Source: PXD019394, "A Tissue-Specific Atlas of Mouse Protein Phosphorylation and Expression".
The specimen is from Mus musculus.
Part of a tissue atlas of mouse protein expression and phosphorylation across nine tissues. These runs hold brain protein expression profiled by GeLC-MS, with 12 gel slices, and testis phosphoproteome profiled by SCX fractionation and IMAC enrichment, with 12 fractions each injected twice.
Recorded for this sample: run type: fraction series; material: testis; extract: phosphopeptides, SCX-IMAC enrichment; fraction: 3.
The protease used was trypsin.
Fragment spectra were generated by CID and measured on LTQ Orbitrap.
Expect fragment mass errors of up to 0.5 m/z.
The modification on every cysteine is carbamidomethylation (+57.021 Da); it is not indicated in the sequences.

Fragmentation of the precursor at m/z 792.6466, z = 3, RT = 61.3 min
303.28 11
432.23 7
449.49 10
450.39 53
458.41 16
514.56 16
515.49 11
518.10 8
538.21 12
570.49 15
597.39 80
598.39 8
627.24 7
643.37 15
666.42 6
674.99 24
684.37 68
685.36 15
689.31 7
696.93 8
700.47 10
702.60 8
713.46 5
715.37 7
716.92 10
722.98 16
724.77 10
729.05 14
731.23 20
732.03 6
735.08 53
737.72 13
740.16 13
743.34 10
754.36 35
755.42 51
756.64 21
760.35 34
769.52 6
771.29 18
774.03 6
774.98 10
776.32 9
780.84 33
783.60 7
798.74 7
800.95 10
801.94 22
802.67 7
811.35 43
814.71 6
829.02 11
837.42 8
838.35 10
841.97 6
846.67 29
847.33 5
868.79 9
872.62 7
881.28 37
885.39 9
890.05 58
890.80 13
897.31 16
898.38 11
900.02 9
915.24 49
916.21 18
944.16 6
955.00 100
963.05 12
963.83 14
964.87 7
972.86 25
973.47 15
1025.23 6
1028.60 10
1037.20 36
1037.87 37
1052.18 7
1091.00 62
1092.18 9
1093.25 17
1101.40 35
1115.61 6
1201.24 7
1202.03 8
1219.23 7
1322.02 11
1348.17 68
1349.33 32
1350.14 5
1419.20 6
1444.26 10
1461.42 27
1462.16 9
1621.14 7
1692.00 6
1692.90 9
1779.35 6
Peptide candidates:
- (+42.01)-MEES(+79.97)DDDFKELCASFFQR	very strong, 99%
Precursor mass error: +2.4 ppm
Intensity explained: 57%
Bonds covered: 14 of 17
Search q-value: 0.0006
Source protein: SLX4 structure-specific endonuclease subunit homolog (S. cerevisiae) (Slx4, E9Q0M1)
Organism: Mus musculus
Precursor neutral mass: 2374.918 Da
Stretches of unproven order: S4-D6
Peak annotations:
b15-18^2	955.00
y4	597.39
b10	1348.17
y5	684.37
y17^3	735.08
y3	450.39
y6	755.42
y7	915.24
b12^2	811.35
b14-18^2	881.28
b16^2 or y16^2	1037.20
b17^2	1101.40
prec-98^3	760.35
b10 13C	1349.33
b13^2	846.67
b11	1461.42
y15^2	972.86
b10^2	674.99
b6-98 or b11^2	731.23
y7 13C	916.21
y7^2	458.41
y7-18	897.31
y5 13C	685.36
y10^2	643.37
y9-18^2	570.49
b15^2 or y15-18^2	963.83
b14^2	890.80
y7-18 13C	898.38
y2	303.28
b6	829.02
y11^2	716.92
y4 13C	598.39
b9	1219.23
b7	944.16